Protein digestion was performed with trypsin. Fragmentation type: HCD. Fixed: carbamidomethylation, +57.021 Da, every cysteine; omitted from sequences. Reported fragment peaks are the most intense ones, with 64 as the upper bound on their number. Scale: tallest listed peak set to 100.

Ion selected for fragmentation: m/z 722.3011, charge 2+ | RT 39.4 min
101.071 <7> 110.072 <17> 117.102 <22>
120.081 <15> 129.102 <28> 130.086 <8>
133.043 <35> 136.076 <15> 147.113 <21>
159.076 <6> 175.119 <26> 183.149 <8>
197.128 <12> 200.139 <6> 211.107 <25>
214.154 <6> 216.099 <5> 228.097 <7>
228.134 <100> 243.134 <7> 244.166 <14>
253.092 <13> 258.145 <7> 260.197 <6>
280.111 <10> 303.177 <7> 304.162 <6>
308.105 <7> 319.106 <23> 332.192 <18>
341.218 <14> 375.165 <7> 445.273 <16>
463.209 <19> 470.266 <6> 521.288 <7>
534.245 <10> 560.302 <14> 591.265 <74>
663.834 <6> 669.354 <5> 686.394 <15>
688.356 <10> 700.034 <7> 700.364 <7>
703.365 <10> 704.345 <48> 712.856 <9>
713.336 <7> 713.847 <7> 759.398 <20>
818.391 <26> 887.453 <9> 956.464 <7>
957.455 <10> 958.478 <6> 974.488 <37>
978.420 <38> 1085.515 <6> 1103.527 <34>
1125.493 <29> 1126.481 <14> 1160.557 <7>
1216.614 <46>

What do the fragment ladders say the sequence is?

Taking the precursor at m/z 722.3011 with its charge of 2+, we get a neutral mass of 1442.588 Da.

y series (read from the C-terminus; start 19.018, water plus a proton):
y1 175.119: +156.101 = R
y2 303.177: +128.058 = Q
y3 463.209: +160.032 = C(+57.02)
y4 534.245: +71.036 = A
y5 591.265: +57.020 = G
y6 704.345: +113.080 = L/I
y7 818.391: +114.046 = N
y8 978.420: +160.029 = C(+57.02)
y9 1125.493: +147.073 = F
Remainder from the last y ion to MH+: 318.10 = a stretch that the mass alone does not identify

b ladder, read from the N-terminal end, beginning with a proton (1.007):
b2 159.076: +158.069 = a gap (could be A + S, or G + T, in either order)
b3 319.106: +160.030 = C(+57.02)

Together the steps give <gap 158.069>CFCNLGACQR, with each open stretch written as its mass. L stands for leucine or isoleucine, which have the same mass.

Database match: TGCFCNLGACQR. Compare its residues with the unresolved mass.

158.069 = TG (calculated 158.069)
Total: 1442.585 Da calculated, 1442.588 Da from the precursor.

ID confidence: 99%
What each peak is: 101.071 = immonium Q, 120.081 = immonium F, 133.043 = immonium C(cam), 159.076 = b2, 175.119 = y1, 303.177 = y2, 319.106 = b3, 463.209 = y3, 534.245 = y4, 591.265 = y5, 704.345 = y6, 818.391 = y7, 978.420 = y8, 1125.493 = y9
Likely interfering peptide: VQIESQAQDLGQK (2+, m/z 722.38): 147.113 = y1, 228.134 = b2, 332.192 = y3, 341.218 = b3, 445.273 = y4, 560.302 = y5, 688.356 = y6, 759.398 = y7, 887.453 = y8, 974.488 = y9, 1103.527 = y10, 1216.614 = y11